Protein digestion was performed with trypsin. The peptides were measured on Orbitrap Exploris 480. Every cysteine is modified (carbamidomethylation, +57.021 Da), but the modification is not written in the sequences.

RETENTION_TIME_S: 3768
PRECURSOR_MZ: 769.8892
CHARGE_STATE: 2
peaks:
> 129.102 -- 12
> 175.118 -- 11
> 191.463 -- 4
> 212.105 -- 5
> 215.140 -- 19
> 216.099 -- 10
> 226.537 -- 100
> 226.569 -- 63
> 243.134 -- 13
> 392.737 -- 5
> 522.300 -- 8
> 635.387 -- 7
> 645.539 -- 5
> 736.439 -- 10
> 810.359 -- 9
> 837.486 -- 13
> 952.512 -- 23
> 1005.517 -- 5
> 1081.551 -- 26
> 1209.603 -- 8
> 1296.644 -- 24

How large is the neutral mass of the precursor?
1537.764 Da; that is (m/z − 1.00728) times 2.

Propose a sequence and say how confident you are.
IESQEDTTLSFIR
P(correct): 0.99

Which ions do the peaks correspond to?
m/z 175.118: y1 +R
m/z 522.300: y4 +SFI
m/z 635.387: y5 +L
m/z 736.439: y6 +T
m/z 837.486: y7 +T
m/z 952.512: y8 +D
m/z 1081.551: y9 +E
m/z 1209.603: y10 +Q
m/z 1296.644: y11 +S
m/z 243.134: b2 +IE
m/z 215.140: a2
m/z 216.099: internal SQ